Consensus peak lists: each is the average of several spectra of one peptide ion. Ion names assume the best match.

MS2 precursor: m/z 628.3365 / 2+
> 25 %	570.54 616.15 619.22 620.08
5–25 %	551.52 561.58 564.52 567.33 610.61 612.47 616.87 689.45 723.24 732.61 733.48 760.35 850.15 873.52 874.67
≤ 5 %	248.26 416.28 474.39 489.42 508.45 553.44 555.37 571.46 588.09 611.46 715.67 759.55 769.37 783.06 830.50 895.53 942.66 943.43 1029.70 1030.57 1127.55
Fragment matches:
248.26	y2 +TK
474.39	y4 +IL
689.45	y6 +SQ
760.35	y7 +A
873.52	y8 +L
1127.55	y10 +SS[+79.9663]
564.52	y10^2+
567.33	b5
895.53	b8 +SQI
942.66	y9-H3PO4
1029.70	y10-H3PO4
619.22	precursor-H2O^2+
874.67	y8 isotope
Putative peptide: KSS[+79.9663]LASQILTK
Confidence: about even, 55%
Other candidates: KS[+79.9663]SLASQILTK (about even, 40%)

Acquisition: Species of origin: Plasmodium falciparum. Fragmentation | CID. Low-resolution MS/MS; allow 0.5 m/z on fragment masses.